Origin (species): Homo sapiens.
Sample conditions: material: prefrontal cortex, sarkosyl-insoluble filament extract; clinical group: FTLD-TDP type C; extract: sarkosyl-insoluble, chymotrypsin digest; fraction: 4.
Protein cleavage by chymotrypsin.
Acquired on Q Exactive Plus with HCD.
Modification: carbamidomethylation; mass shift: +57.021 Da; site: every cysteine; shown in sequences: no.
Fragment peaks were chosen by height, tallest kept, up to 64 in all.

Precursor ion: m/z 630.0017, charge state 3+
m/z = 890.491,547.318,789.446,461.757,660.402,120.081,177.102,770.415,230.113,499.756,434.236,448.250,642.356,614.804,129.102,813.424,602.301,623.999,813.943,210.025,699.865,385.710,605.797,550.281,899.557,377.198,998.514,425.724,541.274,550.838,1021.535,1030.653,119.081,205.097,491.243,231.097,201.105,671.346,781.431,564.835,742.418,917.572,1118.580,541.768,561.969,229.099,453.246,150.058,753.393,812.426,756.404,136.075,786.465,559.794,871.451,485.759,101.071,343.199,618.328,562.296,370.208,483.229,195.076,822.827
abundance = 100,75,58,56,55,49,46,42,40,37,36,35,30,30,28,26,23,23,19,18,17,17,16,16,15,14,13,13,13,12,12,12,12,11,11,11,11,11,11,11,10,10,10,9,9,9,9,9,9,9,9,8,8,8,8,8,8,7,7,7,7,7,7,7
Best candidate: KERLDQPMTEIVSRVS, 0.99
Mods: none; Formula: C79H138N24O27S; Calculated mass: 1886.9884 Da; Intensity explained: 58%; Neutral mass: 1886.983 Da; Cleavage: one end was not made by the enzyme
Marked peaks:
448.250,y4
547.318,y5
660.402,y6
789.446,y7
890.491,y8
1021.535,y9
1118.580,y10
559.794,y10++
642.356,b5
770.415,b6
385.710,b6++
434.236,b7++
998.514,b8
499.756,b8++
550.281,b9++
614.804,b10++
671.346,b11++
871.451,y15-H2O++
753.393,b6-NH3
377.198,b6-NH3++
425.724,b7-NH3++
491.243,b8-NH3++
541.274,b9-H2O++
541.768,b9-NH3++
605.797,b10-H2O++
742.418,a6
623.999,parent-H2O+++
201.105,int. PM-CO
229.099,int. PM
231.097,int. TE
101.071,Q immonium